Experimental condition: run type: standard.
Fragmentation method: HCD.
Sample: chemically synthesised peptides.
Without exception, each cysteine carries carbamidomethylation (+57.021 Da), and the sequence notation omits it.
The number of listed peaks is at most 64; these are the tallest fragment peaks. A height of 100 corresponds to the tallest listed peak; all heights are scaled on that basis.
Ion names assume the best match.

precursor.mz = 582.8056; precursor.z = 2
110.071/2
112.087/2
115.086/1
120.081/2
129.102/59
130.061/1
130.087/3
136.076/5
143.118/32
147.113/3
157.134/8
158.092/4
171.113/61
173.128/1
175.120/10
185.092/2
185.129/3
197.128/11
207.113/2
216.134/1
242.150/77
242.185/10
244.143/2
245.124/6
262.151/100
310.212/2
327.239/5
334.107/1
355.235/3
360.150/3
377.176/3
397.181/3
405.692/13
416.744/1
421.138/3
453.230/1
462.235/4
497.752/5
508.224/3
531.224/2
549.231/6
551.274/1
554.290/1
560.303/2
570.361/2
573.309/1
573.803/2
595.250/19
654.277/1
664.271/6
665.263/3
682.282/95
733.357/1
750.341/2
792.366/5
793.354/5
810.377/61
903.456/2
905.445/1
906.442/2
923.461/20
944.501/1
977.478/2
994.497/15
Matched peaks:
112.087	immonium R-17
143.118	a2
157.134	int. LA-28
158.092	y1-17
171.113	b2
175.120	y1
185.129	int. LA
216.134	int. KS
242.150	b3
242.185	int. LK
244.143	y2-18
245.124	y2-17
262.151	y2
327.239	a4
334.107	int. SMD
355.235	b4
360.150	y3-17
377.176	y3
397.181	y7-17^2+
405.692	y7^2+
421.138	int. SSMD
453.230	y8-18^2+
462.235	y8^2+
497.752	y9^2+
554.290	y10^2+
570.361	b6
573.803	prec-18^2+
595.250	y5
664.271	y6-18
682.282	y6
792.366	y7-18
793.354	y7-17
810.377	y7
903.456	b9
905.445	y8-18
906.442	y8-17
923.461	y8
977.478	y9-17
994.497	y9
Suggested sequence: GLALKSSMDSR
How sure: 99%
Other possibilities: nothing close
Chemical formula: C47H85N15O17S | Precursor error: -0.2 ppm | Bond coverage: 9 of 10 | Neutral mass: 1163.597 Da | Residues the ladder does not order: S7-M8